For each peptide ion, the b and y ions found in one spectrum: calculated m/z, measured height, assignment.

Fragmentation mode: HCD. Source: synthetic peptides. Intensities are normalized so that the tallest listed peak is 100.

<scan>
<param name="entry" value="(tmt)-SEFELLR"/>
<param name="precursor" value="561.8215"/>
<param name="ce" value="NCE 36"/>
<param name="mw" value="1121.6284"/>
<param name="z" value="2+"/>
<ions>
  <pt mz="175.119" intensity="55" ann="y1+"/>
  <pt mz="288.203" intensity="4" ann="y2+"/>
  <pt mz="317.202" intensity="8" ann="b1+"/>
  <pt mz="401.287" intensity="17" ann="y3+"/>
  <pt mz="446.245" intensity="19" ann="b2+"/>
  <pt mz="593.313" intensity="21" ann="b3+"/>
  <pt mz="677.398" intensity="16" ann="y5+"/>
  <pt mz="722.356" intensity="100" ann="b4+"/>
  <pt mz="806.441" intensity="8" ann="y6+"/>
  <pt mz="835.440" intensity="60" ann="b5+"/>
  <pt mz="948.524" intensity="21" ann="b6+"/>
</ions>
</scan>

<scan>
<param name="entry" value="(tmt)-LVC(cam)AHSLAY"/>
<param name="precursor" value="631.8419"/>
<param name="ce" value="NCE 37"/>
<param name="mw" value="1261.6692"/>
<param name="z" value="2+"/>
<ions>
  <pt mz="182.081" intensity="5" ann="y1+"/>
  <pt mz="253.118" intensity="6" ann="y2+"/>
  <pt mz="343.254" intensity="9" ann="b1+"/>
  <pt mz="405.728" intensity="74" ann="b5++"/>
  <pt mz="442.323" intensity="18" ann="b2+"/>
  <pt mz="449.244" intensity="92" ann="b6++"/>
  <pt mz="505.786" intensity="8" ann="b7++"/>
  <pt mz="541.305" intensity="6" ann="b8++"/>
  <pt mz="590.293" intensity="1" ann="y5+"/>
  <pt mz="602.353" intensity="52" ann="b3+"/>
  <pt mz="673.390" intensity="100" ann="b4+"/>
  <pt mz="810.449" intensity="6" ann="b5+"/>
  <pt mz="897.481" intensity="2" ann="b6+"/>
</ions>
</scan>

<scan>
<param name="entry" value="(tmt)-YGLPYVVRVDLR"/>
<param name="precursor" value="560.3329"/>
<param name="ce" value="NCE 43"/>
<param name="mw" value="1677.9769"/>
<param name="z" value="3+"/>
<ions>
  <pt mz="175.119" intensity="28" ann="y1+"/>
  <pt mz="288.203" intensity="100" ann="y2+"/>
  <pt mz="393.234" intensity="5" ann="b1+"/>
  <pt mz="403.230" intensity="2" ann="y3+"/>
  <pt mz="450.255" intensity="20" ann="b2+"/>
  <pt mz="502.298" intensity="3" ann="y4+"/>
  <pt mz="558.830" intensity="2" ann="y9++"/>
  <pt mz="563.339" intensity="40" ann="b3+"/>
  <pt mz="589.350" intensity="4" ann="b8++"/>
  <pt mz="615.372" intensity="2" ann="y10++"/>
  <pt mz="638.884" intensity="1" ann="b9++"/>
  <pt mz="643.883" intensity="2" ann="y11++"/>
  <pt mz="696.398" intensity="16" ann="b10++"/>
  <pt mz="757.468" intensity="2" ann="y6+"/>
  <pt mz="823.455" intensity="9" ann="b5+"/>
  <pt mz="922.524" intensity="3" ann="b6+"/>
</ions>
</scan>

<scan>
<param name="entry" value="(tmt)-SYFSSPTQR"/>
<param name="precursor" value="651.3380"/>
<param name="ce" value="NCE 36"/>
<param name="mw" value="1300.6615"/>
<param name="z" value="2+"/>
<ions>
  <pt mz="175.119" intensity="67" ann="y1+"/>
  <pt mz="303.178" intensity="9" ann="y2+"/>
  <pt mz="317.202" intensity="40" ann="b1+"/>
  <pt mz="404.225" intensity="2" ann="y3+"/>
  <pt mz="480.266" intensity="44" ann="b2+"/>
  <pt mz="501.278" intensity="25" ann="y4+"/>
  <pt mz="588.310" intensity="16" ann="y5+"/>
  <pt mz="627.334" intensity="49" ann="b3+"/>
  <pt mz="675.342" intensity="27" ann="y6+"/>
  <pt mz="714.366" intensity="64" ann="b4+"/>
  <pt mz="801.398" intensity="100" ann="b5+"/>
  <pt mz="822.410" intensity="35" ann="y7+"/>
  <pt mz="985.474" intensity="33" ann="y8+"/>
  <pt mz="999.498" intensity="20" ann="b7+"/>
  <pt mz="1127.557" intensity="21" ann="b8+"/>
</ions>
</scan>

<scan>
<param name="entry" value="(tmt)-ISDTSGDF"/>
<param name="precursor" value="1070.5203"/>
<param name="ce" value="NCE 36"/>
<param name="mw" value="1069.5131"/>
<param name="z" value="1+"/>
<ions>
  <pt mz="166.086" intensity="1" ann="y1+"/>
  <pt mz="343.254" intensity="44" ann="b1+"/>
  <pt mz="430.286" intensity="18" ann="b2+"/>
  <pt mz="545.313" intensity="100" ann="b3+"/>
  <pt mz="646.361" intensity="18" ann="b4+"/>
  <pt mz="733.393" intensity="11" ann="b5+"/>
  <pt mz="790.414" intensity="6" ann="b6+"/>
  <pt mz="905.441" intensity="33" ann="b7+"/>
</ions>
</scan>

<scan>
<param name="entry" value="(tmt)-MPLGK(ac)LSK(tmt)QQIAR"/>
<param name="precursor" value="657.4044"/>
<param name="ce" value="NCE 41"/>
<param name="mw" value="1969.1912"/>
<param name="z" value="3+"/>
<ions>
  <pt mz="175.119" intensity="63" ann="y1+"/>
  <pt mz="246.156" intensity="15" ann="y2+"/>
  <pt mz="359.240" intensity="7" ann="y3+"/>
  <pt mz="361.211" intensity="100" ann="b1+"/>
  <pt mz="399.741" intensity="4" ann="b5++"/>
  <pt mz="458.263" intensity="6" ann="b2+"/>
  <pt mz="486.811" intensity="1" ann="y6++"/>
  <pt mz="487.299" intensity="7" ann="y4+"/>
  <pt mz="530.327" intensity="5" ann="y7++"/>
  <pt mz="571.348" intensity="7" ann="b3+"/>
  <pt mz="586.869" intensity="4" ann="y8++"/>
  <pt mz="615.357" intensity="7" ann="y5+"/>
  <pt mz="628.369" intensity="7" ann="b4+"/>
  <pt mz="671.922" intensity="2" ann="y9++"/>
  <pt mz="678.428" intensity="6" ann="b8++"/>
  <pt mz="700.433" intensity="12" ann="y10++"/>
  <pt mz="742.457" intensity="4" ann="b9++"/>
  <pt mz="756.975" intensity="7" ann="y11++"/>
  <pt mz="798.474" intensity="13" ann="b5+"/>
  <pt mz="805.501" intensity="50" ann="y12++"/>
  <pt mz="806.486" intensity="27" ann="b10++"/>
  <pt mz="863.029" intensity="2" ann="b11++"/>
  <pt mz="898.547" intensity="3" ann="b12++"/>
  <pt mz="911.559" intensity="3" ann="b6+"/>
  <pt mz="972.615" intensity="2" ann="y6+"/>
  <pt mz="998.591" intensity="2" ann="b7+"/>
  <pt mz="1059.647" intensity="6" ann="y7+"/>
  <pt mz="1172.731" intensity="4" ann="y8+"/>
  <pt mz="1342.837" intensity="1" ann="y9+"/>
  <pt mz="1399.858" intensity="3" ann="y10+"/>
</ions>
</scan>

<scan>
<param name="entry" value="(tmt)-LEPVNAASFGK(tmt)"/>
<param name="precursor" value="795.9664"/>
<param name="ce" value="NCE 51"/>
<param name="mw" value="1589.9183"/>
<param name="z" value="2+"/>
<ions>
  <pt mz="343.254" intensity="100" ann="b1+"/>
  <pt mz="376.276" intensity="15" ann="y1+"/>
  <pt mz="433.297" intensity="23" ann="y2+"/>
  <pt mz="472.297" intensity="65" ann="b2+"/>
  <pt mz="569.350" intensity="17" ann="b3+"/>
  <pt mz="580.366" intensity="7" ann="y3+"/>
  <pt mz="667.398" intensity="6" ann="y4+"/>
  <pt mz="668.418" intensity="7" ann="b4+"/>
  <pt mz="738.435" intensity="3" ann="y5+"/>
  <pt mz="782.461" intensity="8" ann="b5+"/>
  <pt mz="809.472" intensity="1" ann="y6+"/>
  <pt mz="853.498" intensity="2" ann="b6+"/>
</ions>
</scan>